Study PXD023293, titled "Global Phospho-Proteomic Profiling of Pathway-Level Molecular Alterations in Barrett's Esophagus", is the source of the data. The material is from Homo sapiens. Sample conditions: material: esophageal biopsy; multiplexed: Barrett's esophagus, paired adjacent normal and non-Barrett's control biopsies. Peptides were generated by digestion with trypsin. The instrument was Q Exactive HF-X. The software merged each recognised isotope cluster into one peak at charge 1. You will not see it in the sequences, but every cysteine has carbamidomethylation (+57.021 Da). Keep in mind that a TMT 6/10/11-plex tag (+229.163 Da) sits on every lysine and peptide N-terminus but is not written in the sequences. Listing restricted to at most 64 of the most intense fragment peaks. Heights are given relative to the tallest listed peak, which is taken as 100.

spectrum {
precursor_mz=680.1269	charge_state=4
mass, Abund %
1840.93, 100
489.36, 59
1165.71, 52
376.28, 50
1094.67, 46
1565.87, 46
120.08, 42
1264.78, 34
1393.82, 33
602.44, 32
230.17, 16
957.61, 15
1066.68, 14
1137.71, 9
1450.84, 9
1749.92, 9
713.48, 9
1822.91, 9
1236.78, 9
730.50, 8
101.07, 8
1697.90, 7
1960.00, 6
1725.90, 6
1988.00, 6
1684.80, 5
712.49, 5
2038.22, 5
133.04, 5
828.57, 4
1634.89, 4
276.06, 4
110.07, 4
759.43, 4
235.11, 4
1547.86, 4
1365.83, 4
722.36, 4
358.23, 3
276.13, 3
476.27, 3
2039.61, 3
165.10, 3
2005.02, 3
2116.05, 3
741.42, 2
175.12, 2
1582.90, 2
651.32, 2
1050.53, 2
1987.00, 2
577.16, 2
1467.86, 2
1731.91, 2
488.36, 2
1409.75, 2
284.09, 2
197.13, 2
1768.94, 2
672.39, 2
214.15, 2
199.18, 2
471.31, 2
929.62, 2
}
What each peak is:
m/z 376.28: y1
m/z 489.36: y2
m/z 602.44: y3
m/z 730.50: y4
m/z 358.23: b1
m/z 471.31: b2
m/z 828.57: b3
m/z 957.61: b4
m/z 1094.67: b5
m/z 1165.71: b6
m/z 1264.78: b7
m/z 1393.82: b8
m/z 1450.84: b9
m/z 1565.87: b10
m/z 1725.90: b11
m/z 1840.93: b12
m/z 1988.00: b13
m/z 2116.05: b14
m/z 712.49: y4-H2O
m/z 713.48: y4-NH3
m/z 1547.86: b10-H2O
m/z 1822.91: b12-H2O
m/z 929.62: a4
m/z 1066.68: a5
m/z 1137.71: a6
m/z 1236.78: a7
m/z 1365.83: a8
m/z 1697.90: a11
m/z 1960.00: a13
m/z 276.06: int(DC)
m/z 276.13: int(FQ)
m/z 101.07: immonium Q
m/z 110.07: immonium H
m/z 120.08: immonium F
m/z 133.04: immonium C(cam)
m/z 230.17: tag ion
Rank 1: QLKEHAVEGDCDFQLLK
How sure: high, 99%
Modifications: only the fixed ones | Error: -1.5 ppm | Explained intensity: 89% | Bond coverage: 16 of 16 | From protein: Alpha-2-HS-glycoprotein (AHSG, P02765) | Species: Homo sapiens | Observed mass: 2716.478 Da | Residues whose order the peaks leave open: none